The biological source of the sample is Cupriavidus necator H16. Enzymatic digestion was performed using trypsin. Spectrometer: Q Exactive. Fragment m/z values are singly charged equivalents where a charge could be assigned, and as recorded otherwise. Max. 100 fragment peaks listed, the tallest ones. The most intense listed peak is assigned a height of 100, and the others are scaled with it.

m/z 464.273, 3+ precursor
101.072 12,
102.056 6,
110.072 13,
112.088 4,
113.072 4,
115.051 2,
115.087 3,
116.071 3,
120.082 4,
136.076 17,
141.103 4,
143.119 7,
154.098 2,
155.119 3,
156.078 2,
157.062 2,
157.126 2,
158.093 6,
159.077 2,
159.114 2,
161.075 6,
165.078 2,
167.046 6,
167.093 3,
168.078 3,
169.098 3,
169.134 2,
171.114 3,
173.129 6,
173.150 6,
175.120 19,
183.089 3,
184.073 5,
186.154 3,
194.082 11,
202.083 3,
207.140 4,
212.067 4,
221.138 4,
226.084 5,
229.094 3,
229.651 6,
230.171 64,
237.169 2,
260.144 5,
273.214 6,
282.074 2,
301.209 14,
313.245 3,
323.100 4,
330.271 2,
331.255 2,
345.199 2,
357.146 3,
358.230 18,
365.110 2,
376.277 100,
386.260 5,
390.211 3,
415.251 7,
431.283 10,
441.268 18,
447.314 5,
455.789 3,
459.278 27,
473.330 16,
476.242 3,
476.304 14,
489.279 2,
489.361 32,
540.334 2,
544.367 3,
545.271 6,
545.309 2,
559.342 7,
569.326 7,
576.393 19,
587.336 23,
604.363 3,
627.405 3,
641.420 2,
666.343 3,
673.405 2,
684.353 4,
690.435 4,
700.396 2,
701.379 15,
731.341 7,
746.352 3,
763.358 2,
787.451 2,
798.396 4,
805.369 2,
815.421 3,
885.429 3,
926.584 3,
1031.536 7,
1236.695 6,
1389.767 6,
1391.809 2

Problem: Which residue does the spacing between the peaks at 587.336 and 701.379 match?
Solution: That is a gap of 114.043, so it matches asparagine (N) (residue mass 114.043).

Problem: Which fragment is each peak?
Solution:
376.277  y1 +K[TMT6plex]
489.361  y2 +L
576.393  y3 +S
690.435  y4 +N
345.199  y7+++ +TQN
301.209  b1 +[TMT6plex]-A
358.230  b2 +G
459.278  b3 +T
587.336  b4 +Q
701.379  b5 +N
815.421  b6 +N
673.405  y4-NH3
787.451  y5-NH3
441.268  b3-H2O
569.326  b4-H2O
684.353  b5-NH3
798.396  b6-NH3
885.429  b7-NH3
273.214  a1
431.283  a3
559.342  a4
159.077  internal GT
184.073  internal NS-H2O
202.083  internal NS
229.094  internal NN
101.072  Q immonium
230.171  tag ion

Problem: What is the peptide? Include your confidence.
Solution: [TMT6plex]-AGTQNNSLK[TMT6plex]
Confidence: confident, 99%